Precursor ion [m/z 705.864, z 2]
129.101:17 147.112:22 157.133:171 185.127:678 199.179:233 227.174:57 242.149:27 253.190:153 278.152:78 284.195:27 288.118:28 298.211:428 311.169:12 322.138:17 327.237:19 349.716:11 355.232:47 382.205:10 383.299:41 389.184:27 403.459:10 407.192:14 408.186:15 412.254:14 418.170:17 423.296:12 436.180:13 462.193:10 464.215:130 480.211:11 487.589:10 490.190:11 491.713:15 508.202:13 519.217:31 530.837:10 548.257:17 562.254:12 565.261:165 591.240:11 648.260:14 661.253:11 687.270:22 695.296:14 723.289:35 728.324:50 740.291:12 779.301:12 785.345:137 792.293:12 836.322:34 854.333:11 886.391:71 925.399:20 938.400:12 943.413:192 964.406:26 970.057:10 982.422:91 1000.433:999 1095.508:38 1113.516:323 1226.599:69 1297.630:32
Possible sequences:
1. IALIGGTGYTGEMK | very strong
Modifications: none
Molecular formula: C62H103N15O20S
Theoretical neutral mass: 1409.7225 Da
Share of listed intensity explained: 86%
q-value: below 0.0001
Measured neutral mass: 1409.713 Da
Order not shown by the fragments: none
Ions assigned:
147.112  y1
278.152  y2
407.192  y3
464.215  y4
565.261  y5
728.324  y6
785.345  y7
886.391  y8
943.413  y9
1000.433  y10
1113.516  y11
1226.599  y12
1297.630  y13
185.127  b2
298.211  b3
129.101  y1-H2O
389.184  y3-H2O
925.399  y9-H2O
982.422  y10-H2O
491.713  y10-H2O^2
1095.508  y11-H2O
548.257  y11-H2O^2
157.133  a2
199.179  int LI-CO
227.174  int LI
284.195  int LIG
288.118  int TGE
322.138  int TGY
355.232  int ALIG

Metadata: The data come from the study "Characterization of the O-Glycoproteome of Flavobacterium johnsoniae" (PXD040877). The specimen is from Flavobacterium johnsoniae UW101. Sample conditions: strain: UW101; material: soluble fraction; extract: SDS-PAGE gel bands, trypsin digest. Protease used: trypsin. The data come from Orbitrap Fusion Lumos.